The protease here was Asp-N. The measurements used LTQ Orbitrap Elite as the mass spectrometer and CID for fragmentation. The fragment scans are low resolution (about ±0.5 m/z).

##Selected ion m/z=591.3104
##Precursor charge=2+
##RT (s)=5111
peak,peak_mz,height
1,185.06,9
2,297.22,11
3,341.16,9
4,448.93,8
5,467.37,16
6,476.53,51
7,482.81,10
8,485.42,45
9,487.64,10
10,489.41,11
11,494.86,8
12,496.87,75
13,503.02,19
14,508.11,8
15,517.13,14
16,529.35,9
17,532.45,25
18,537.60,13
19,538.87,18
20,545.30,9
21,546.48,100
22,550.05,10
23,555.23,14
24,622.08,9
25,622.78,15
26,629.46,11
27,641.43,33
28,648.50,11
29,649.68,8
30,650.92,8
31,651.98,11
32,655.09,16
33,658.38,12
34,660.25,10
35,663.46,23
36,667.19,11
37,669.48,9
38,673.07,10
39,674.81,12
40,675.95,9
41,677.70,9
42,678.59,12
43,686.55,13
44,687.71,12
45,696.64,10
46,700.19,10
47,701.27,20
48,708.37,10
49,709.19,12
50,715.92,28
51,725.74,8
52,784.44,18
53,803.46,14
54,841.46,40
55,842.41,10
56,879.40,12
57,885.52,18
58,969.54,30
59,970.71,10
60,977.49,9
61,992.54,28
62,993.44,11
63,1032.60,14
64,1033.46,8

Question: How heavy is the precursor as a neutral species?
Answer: 1180.606 Da, the result of (m/z minus 1.00728) times 2.

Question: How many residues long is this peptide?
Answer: Its length is 10 residues.

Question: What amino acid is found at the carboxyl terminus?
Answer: Residue: methionine (M).

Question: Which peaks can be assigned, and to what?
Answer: y2 = 297.22, b3 = 341.16, y8 2+ = 485.42, y6 = 784.44, y7 = 841.46, y7 iso1 = 842.41, b8 = 885.52, y8 = 969.54, y8 iso1 = 970.71, b9 = 1032.60, b9 iso1 = 1033.46

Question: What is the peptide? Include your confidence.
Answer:
1) LVQGPRSFFM (near certain)

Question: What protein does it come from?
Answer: Small ribosomal subunit protein eS27 (rps27, O74330), residues 24 to 33.

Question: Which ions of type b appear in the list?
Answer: b3, b8 and b9.